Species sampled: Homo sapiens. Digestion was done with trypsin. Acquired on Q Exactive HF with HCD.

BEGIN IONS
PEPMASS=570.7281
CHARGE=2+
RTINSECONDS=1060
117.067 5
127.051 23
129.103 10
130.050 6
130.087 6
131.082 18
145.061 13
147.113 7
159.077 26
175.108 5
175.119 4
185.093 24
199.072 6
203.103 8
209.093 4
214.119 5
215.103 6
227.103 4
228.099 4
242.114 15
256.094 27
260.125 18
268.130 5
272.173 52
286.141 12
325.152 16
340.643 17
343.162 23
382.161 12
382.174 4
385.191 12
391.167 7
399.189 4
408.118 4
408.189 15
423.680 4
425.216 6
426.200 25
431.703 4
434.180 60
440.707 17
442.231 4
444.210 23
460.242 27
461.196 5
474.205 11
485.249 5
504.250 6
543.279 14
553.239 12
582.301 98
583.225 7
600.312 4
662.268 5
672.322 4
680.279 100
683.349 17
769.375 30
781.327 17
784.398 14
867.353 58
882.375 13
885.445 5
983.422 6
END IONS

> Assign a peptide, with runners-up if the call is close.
{"GSEPET[Phospho]PSEK": 0.99}

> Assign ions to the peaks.
y7^2+ (434.18), y7 (867.35), y7-H3PO4 (769.38), b3-H2O (256.09), y4 (460.24), b2-H2O (127.05), y5-H3PO4 (543.28), b2 (145.06), y7-H3PO4^2+ (385.19), y1-H2O (129.10), y1 (147.11), y1-NH3 (130.09), a2 (117.07), internal-PET[Phospho] (408.12), y4-H2O (442.23), y6-H3PO4 (672.32)

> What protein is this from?
SRC kinase signaling inhibitor 1 (SRCIN1, Q9C0H9), residues 591 to 600.

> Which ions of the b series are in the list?
b2.

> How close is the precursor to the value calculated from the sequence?
Taking 570.7265 as the calculated m/z, the error equals +2.9 ppm.